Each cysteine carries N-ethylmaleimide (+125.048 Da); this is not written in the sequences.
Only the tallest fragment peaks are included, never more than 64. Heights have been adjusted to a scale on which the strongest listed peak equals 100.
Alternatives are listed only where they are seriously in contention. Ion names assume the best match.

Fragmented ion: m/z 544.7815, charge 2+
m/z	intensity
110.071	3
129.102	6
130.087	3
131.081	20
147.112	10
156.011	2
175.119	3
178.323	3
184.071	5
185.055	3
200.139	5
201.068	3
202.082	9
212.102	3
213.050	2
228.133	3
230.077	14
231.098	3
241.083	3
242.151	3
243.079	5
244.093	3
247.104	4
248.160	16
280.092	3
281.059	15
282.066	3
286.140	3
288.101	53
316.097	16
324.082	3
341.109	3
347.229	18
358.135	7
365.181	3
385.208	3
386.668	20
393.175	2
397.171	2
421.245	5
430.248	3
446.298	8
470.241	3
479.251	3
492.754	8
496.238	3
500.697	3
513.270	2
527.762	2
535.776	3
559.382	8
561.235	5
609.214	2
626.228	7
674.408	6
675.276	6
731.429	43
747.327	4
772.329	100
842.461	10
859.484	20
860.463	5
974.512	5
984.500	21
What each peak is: 147.112 y1 +K, 248.160 y2 +T, 347.229 y3 +V, 446.298 y4 +V, 559.382 y5 +L, 674.408 y6 +D, 731.429 y7 +G, 859.484 y8 +Q, 430.248 y8 2+, 974.512 y9 +D, 230.077 b2 +ND, 358.135 b3 +Q, 129.102 y1-H2O, 130.087 y1-NH3, 842.461 y8-NH3, 421.245 y8-H2O 2+, 479.251 y9-NH3 2+, 213.050 b2-NH3, 341.109 b3-NH3, 202.082 a2, 535.776 p-H2O 2+, 286.140 GDL internal, 385.208 GDLV internal
Top candidate: NDQGDLVVTK (near certain)
Chemical formula: C45H77N13O18 | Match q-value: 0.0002

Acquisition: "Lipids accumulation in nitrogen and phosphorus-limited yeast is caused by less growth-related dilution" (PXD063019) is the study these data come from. Species in the dataset: Yarrowia lipolytica and Rhodotorula toruloides. Experimental condition: strain: IFO0880; material: cells; method: label-free data-dependent acquisition, Orbitrap Fusion Lumos. The proteins had been digested by trypsin. Peptide fragmentation: HCD.